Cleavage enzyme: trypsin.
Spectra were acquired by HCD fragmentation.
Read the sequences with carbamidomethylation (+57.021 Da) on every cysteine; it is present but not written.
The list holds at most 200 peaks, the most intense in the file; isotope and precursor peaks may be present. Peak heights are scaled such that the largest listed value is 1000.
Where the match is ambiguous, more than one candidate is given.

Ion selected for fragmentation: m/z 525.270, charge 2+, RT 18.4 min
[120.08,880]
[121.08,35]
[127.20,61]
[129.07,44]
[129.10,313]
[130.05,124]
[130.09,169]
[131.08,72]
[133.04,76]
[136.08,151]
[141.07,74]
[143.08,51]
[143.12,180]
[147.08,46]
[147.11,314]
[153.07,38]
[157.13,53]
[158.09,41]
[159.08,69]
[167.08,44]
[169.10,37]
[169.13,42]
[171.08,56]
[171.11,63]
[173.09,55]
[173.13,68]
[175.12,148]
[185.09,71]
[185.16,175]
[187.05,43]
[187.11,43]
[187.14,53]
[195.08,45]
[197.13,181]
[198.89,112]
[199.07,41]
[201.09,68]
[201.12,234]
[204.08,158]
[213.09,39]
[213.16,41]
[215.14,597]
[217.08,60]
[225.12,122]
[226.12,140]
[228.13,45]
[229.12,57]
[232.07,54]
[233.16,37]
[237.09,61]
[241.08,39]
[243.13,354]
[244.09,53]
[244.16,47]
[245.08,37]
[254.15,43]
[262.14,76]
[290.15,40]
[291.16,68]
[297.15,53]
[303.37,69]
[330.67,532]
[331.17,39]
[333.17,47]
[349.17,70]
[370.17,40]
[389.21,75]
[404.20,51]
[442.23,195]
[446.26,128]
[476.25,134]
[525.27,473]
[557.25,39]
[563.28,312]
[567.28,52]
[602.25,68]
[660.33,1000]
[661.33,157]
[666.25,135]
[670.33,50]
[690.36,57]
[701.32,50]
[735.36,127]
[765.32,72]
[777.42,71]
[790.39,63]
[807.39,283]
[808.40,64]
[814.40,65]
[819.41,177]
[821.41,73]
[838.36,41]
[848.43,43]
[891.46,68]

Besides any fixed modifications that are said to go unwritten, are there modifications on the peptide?
None to report.

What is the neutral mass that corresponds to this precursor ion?
1048.525 Da. Working: subtract the proton mass 1.00728 from the m/z, then multiply by 2.

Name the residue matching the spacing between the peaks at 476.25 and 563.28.
The gap is 87.03, which matches serine (S), residue mass 87.03.

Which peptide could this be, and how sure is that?
ELFPSGQGSK (prob. 0.98)

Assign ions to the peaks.
y7 at 660.33, F immonium at 120.08, a2 at 215.14, y7 2+ at 330.67, prec 2+ at 525.27, b2 at 243.13, y1 at 147.11, y1-H2O at 129.10, y6 at 563.28, y8 at 807.39, y1-NH3 at 130.09, y5 at 476.25, b2-H2O at 225.12, int. PS at 185.09, y3 at 291.16, y8 isotope at 808.40, y8 2+ at 404.20, int. PS-H2O at 167.08, int. PSGQ at 370.17, y7 2+ isotope at 331.17, F immonium isotope at 121.08

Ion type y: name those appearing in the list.
y1, y3, y5, y6, y7 and y8.